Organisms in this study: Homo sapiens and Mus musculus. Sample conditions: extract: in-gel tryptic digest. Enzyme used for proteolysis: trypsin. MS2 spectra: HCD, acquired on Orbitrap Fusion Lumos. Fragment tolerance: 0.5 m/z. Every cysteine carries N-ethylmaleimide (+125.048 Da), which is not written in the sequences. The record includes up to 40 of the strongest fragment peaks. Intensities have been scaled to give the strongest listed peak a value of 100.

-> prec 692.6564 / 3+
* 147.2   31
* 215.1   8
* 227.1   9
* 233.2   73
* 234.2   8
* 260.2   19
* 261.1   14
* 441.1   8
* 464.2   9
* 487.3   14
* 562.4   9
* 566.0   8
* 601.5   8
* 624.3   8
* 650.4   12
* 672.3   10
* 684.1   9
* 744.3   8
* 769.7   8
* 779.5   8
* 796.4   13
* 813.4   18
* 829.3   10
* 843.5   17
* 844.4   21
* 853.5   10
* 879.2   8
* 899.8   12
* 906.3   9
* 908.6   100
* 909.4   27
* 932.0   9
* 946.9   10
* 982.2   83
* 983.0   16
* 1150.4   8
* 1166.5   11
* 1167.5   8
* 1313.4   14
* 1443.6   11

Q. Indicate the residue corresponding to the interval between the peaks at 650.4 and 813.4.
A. For a gap of 163.0, the match is tyrosine (Y), with residue mass 163.1.

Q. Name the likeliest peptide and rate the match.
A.
1. LFECDRDQMYYNLLK	very strong

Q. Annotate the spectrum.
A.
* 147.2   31 [y1]
* 215.1   8 [?]
* 227.1   9 [?]
* 233.2   73 [a2]
* 234.2   8 [?]
* 260.2   19 [y2]
* 261.1   14 [?]
* 441.1   8 [?]
* 464.2   9 [?]
* 487.3   14 [y4]
* 562.4   9 [?]
* 566.0   8 [?]
* 601.5   8 [?]
* 624.3   8 [?]
* 650.4   12 [y5]
* 672.3   10 [y10++]
* 684.1   9 [?]
* 744.3   8 [?]
* 769.7   8 [?]
* 779.5   8 [?]
* 796.4   13 [y6-NH3]
* 813.4   18 [y6]
* 829.3   10 [?]
* 843.5   17 [b12-H2O++]
* 844.4   21 [?]
* 853.5   10 [?]
* 879.2   8 [?]
* 899.8   12 [?]
* 906.3   9 [?]
* 908.6   100 [y13++]
* 909.4   27 [?]
* 932.0   9 [?]
* 946.9   10 [?]
* 982.2   83 [y14++]
* 983.0   16 [?]
* 1150.4   8 [?]
* 1166.5   11 [?]
* 1167.5   8 [?]
* 1313.4   14 [?]
* 1443.6   11 [?]

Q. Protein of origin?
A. Leucine-rich PPR motif-containing protein, mitochondrial (LRPPRC, P42704, Homo sapiens), residues 949 to 963 (shared; other genes: 1).

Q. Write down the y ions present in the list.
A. y1, y2, y4, y5, y6, y10, y13 and y14.

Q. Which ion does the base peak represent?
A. The peak at m/z 908.6 is y13++: the last 13 residues (ECDRDQMYYNLLK), charge 2+.

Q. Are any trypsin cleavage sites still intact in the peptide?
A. The number of missed sites is 1: after R6.